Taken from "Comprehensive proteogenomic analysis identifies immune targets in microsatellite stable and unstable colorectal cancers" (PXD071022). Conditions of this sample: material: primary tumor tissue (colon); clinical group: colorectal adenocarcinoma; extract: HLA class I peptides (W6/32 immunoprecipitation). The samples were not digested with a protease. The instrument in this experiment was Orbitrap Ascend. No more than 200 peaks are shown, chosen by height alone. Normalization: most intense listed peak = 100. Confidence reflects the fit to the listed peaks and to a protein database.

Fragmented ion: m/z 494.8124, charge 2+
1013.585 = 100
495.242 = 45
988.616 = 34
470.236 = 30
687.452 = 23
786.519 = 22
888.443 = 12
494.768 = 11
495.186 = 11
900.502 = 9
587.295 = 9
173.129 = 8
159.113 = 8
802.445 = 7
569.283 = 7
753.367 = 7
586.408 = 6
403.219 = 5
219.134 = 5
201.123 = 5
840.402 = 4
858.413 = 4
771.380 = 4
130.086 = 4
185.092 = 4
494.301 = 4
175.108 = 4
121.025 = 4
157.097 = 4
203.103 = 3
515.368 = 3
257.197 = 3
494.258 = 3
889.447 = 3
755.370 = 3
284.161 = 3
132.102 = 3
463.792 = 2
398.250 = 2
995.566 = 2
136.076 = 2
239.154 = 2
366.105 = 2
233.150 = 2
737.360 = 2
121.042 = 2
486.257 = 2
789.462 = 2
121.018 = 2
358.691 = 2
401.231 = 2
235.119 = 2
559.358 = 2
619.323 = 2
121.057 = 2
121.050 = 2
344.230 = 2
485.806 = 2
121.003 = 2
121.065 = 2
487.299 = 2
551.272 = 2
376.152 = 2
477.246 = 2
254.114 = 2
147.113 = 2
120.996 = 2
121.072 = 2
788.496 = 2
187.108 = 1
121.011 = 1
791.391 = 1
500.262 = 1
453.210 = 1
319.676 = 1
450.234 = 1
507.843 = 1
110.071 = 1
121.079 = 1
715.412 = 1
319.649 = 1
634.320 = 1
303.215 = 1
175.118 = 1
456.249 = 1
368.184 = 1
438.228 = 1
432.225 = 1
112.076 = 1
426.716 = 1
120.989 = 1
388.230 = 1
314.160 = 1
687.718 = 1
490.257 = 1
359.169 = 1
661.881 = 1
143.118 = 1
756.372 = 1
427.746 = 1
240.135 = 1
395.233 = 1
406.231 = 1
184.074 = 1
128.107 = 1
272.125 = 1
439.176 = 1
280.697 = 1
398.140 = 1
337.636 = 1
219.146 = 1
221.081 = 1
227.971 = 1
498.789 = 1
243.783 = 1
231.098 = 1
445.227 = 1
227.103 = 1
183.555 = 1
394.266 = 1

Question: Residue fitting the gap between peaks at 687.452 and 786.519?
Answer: The difference is 99.067, which corresponds to valine (V), residue mass 99.068.

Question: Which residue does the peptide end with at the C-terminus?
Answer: That is lysine (K).

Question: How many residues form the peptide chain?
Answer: 9 residues.

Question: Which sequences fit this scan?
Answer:
1. TTVTALVRK - 99%

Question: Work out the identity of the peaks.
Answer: y1 (147.113); y2 (303.215); y4 (515.368); y5 (586.408); y6 (687.452); y6^2+ (344.230); y7 (786.519); b2 (203.103); b4 (403.219); y1-NH3 (130.086); b2-H2O (185.092); b3-H2O (284.161); b5-H2O (456.249); a2 (175.108); p-H2O^2+ (485.806); p (988.616)
Probable second peptide in the scan: SVSEVVVNR (2+), giving y1 (175.118); b2 (187.108); y3 (388.230); y4 (487.299); y6 (715.412); y7 (802.445)